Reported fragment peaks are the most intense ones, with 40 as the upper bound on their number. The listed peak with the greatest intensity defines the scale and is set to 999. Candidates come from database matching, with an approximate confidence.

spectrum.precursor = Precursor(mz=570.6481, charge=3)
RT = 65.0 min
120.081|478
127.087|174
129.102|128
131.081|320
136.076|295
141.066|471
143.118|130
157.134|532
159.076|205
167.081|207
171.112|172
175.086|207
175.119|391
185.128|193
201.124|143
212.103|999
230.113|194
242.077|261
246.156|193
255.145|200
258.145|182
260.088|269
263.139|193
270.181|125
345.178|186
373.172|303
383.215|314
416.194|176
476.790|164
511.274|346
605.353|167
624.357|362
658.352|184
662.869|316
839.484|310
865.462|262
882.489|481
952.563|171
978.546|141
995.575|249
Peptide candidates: no peptide assigned
Observed mass: 1708.922 Da

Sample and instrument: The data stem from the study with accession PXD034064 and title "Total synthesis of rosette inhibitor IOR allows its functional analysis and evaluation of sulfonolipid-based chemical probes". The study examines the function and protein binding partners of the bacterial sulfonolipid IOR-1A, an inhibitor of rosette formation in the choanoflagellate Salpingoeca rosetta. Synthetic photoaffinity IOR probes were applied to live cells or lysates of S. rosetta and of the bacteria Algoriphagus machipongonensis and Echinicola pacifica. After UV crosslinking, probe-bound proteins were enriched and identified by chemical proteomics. Proteolysis: trypsin.